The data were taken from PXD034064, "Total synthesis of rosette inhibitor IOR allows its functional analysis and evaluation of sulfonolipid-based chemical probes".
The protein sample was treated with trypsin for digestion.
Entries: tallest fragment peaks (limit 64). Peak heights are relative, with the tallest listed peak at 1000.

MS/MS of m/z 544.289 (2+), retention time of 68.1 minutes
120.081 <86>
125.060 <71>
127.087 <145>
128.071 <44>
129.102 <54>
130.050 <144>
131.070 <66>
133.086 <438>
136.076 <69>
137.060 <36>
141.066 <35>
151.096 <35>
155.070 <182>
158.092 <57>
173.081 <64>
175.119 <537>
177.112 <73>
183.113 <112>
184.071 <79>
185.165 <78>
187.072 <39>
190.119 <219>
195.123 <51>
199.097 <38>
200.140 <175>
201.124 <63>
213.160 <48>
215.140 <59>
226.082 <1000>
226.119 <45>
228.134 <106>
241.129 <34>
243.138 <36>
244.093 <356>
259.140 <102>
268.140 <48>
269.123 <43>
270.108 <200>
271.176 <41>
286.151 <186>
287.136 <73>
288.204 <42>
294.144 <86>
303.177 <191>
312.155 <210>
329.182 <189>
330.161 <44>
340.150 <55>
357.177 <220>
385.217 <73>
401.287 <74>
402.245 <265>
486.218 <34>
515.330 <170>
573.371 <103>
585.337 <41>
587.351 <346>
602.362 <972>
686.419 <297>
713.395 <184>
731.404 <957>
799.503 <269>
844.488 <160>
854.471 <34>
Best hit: [Acetyl]-SNLESLVQR (very high)
Modified residues: acetylation on the N-terminus
Formula: C45H78N14O17
Monoisotopic mass: 1086.5669 Da
Bond coverage: 8 of 8
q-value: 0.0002
Protein: Adenylyl cyclase-associated protein (PTSG_10788, F2UPX5)
Protein's organism: Salpingoeca rosetta
Order not shown by the fragments: none
Peak annotations: b_1 = 130.050, y_1-NH3 = 158.092, y_1 = 175.119, int. SL-H2O = 183.113, int. LV-CO = 185.165, int. NL-CO = 200.140, int. SL = 201.124, int. LV = 213.160, b_2-H2O = 226.082, int. NL = 228.134, b_2 = 244.093, y_2-NH3 = 286.151, y_2 = 303.177, a_3 = 329.182, b_3-NH3 = 340.150, b_3 = 357.177, y_3-NH3 = 385.217, y_3 = 402.245, b_4 = 486.218, y_4 = 515.330, y_5-NH3 = 585.337, y_5 = 602.362, y_6-H2O = 713.395, y_6 = 731.404, y_7 = 844.488